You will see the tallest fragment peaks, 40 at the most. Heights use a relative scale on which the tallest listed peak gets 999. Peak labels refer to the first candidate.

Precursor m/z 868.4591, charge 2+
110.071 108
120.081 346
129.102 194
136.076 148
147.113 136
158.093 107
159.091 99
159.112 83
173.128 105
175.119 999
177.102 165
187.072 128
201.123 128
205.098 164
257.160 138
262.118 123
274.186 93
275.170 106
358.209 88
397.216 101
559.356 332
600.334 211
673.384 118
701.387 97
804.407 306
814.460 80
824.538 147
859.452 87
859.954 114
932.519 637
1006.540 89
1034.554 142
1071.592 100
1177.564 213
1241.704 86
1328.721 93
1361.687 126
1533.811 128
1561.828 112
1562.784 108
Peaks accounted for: 175.119: y1 +R, 274.186: y2 +V, 559.356: y5 +LAT, 932.519: y8 +PFE, 673.384: y12++, 205.098: b2 +GF, 262.118: b3 +G, 804.407: b8, 1177.564: b11 +PFE, 1361.687: b13 +LA, 158.093: y1-NH3, 257.160: y2-NH3, 358.209: y3-NH3, 1071.592: y9-NH3, 1241.704: y11-NH3, 1328.721: y12-NH3, 177.102: a2, 859.452: p-H2O++, 859.954: p-NH3++, 173.128: int(TV-CO), 187.072: int(GE), 201.123: int(TV), 120.081: immonium F
Candidate: GFGESGLRPFELATVR
How sure: 0.99
Modified residues: none | Elemental formula: C78H122N22O23 | Calculated mass: 1734.9053 Da | Precursor error: -1.0 ppm | Backbone bonds with an ion: 8 of 15 | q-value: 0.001 | Protein match: Uncharacterized protein (PCOR1329_LOCUS59715, A0ABN9VRW7) | Protein positions: 72-87 | Precursor neutral mass: 1734.904 Da

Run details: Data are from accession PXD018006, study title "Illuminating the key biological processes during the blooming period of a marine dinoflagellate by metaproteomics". Origin (species): Prorocentrum donghaiense. Sample conditions: material: cells (field phytoplankton); setting: coastal sea, dinoflagellate bloom area; extract: tryptic peptides, high-pH reversed-phase fraction. Enzyme: trypsin. Instrument: Q Exactive HF, HCD.